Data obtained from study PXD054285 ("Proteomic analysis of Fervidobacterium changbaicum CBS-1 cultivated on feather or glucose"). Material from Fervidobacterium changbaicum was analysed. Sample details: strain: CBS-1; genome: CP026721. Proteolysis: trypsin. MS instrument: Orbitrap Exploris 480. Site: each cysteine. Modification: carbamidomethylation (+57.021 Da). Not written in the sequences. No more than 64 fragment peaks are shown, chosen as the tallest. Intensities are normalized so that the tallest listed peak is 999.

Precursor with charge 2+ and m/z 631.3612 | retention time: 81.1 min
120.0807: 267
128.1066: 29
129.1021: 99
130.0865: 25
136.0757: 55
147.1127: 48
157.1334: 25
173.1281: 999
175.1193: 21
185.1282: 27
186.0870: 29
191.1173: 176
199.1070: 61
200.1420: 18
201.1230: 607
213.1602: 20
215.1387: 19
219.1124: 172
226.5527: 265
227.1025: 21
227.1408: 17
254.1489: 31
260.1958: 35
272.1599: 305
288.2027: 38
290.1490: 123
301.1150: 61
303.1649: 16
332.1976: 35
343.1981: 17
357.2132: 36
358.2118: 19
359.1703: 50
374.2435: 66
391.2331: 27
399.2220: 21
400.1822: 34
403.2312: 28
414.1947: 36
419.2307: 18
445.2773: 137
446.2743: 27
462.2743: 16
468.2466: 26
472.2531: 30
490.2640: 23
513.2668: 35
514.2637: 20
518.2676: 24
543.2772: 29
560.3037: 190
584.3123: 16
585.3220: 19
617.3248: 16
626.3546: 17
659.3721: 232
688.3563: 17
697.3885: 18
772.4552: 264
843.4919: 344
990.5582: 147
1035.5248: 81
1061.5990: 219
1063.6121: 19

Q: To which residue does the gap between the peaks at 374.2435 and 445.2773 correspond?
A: The step is 71.0338; alanine (A) has residue mass 71.0371 and matches it.

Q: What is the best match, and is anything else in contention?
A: SIAFALVDANIK - 99%

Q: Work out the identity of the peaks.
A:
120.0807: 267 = imm. F
128.1066: 29 = none
129.1021: 99 = y1-H2O
130.0865: 25 = y1-NH3
136.0757: 55 = none
147.1127: 48 = y1
157.1334: 25 = int IA-CO
173.1281: 999 = a2
175.1193: 21 = none
185.1282: 27 = int IA
186.0870: 29 = int AN
191.1173: 176 = int AF-CO
199.1070: 61 = none
200.1420: 18 = none
201.1230: 607 = b2
213.1602: 20 = int LV
215.1387: 19 = none
219.1124: 172 = int AF
226.5527: 265 = none
227.1025: 21 = none
227.1408: 17 = none
254.1489: 31 = b3-H2O
260.1958: 35 = y2
272.1599: 305 = b3
288.2027: 38 = none
290.1490: 123 = int AFA
301.1150: 61 = int DAN
303.1649: 16 = none
332.1976: 35 = int IAF
343.1981: 17 = none
357.2132: 36 = y3-NH3
358.2118: 19 = none
359.1703: 50 = none
374.2435: 66 = y3
391.2331: 27 = a4
399.2220: 21 = int ALVD
400.1822: 34 = int VDAN
403.2312: 28 = int IAFA
414.1947: 36 = int DANI
419.2307: 18 = b4
445.2773: 137 = y4
446.2743: 27 = none
462.2743: 16 = a5
468.2466: 26 = none
472.2531: 30 = b5-H2O
490.2640: 23 = b5
513.2668: 35 = none
514.2637: 20 = none
518.2676: 24 = none
543.2772: 29 = y5-NH3
560.3037: 190 = y5
584.3123: 16 = none
585.3220: 19 = none
617.3248: 16 = none
626.3546: 17 = none
659.3721: 232 = y6
688.3563: 17 = none
697.3885: 18 = none
772.4552: 264 = y7
843.4919: 344 = y8
990.5582: 147 = y9
1035.5248: 81 = none
1061.5990: 219 = y10
1063.6121: 19 = none

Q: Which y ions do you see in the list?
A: y1, y2, y3, y4, y5, y6, y7, y8, y9 and y10.

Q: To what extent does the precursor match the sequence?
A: Calc. m/z 631.3612, error 0.0 ppm.

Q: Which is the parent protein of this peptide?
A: Aminomethyltransferase (gcvT, A0ABX5QRT6), residues 387 to 398.